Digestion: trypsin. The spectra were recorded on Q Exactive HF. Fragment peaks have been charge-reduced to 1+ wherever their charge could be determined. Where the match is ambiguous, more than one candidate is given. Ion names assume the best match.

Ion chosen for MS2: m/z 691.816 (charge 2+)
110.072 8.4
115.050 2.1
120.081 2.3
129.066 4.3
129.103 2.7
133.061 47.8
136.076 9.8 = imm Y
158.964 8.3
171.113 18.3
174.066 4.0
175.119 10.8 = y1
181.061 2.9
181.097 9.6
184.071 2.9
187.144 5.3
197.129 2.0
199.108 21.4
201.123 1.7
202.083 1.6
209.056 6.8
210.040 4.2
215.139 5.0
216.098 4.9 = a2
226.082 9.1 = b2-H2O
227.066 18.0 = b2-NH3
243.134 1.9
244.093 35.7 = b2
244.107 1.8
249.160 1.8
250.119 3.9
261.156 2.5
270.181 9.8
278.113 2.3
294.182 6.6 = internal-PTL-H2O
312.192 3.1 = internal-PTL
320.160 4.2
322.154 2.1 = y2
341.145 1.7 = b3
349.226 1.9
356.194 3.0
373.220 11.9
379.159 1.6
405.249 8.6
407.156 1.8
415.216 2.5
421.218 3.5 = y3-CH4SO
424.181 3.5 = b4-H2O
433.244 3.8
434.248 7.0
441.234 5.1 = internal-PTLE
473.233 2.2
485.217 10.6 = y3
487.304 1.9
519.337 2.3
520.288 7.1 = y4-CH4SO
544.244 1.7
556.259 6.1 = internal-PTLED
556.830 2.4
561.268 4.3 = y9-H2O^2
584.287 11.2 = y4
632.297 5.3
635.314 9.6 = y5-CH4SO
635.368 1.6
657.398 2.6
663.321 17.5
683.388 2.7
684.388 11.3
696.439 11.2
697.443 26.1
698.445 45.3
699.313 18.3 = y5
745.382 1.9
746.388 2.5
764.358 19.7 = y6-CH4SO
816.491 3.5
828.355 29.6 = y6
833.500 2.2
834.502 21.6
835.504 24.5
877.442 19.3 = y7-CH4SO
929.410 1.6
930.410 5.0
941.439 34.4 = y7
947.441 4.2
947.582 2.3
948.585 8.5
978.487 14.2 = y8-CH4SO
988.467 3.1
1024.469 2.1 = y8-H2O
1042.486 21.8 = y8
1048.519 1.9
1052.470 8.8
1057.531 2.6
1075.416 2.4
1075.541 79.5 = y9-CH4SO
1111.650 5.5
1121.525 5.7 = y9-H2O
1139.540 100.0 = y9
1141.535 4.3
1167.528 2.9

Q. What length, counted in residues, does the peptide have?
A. It has 11 residues.

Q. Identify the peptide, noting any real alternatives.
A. DQPTLEDVYM[+15.9949]R (very high, 99%)

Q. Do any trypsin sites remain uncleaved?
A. The peptide contains none.

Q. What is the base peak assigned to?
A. The m/z 1139.540 peak is y9, meaning the last 9 residues (PTLEDVYMR), charge 1+.

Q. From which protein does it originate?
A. ATPase component (HGP, A0A2K5AS36), residues 340 to 350.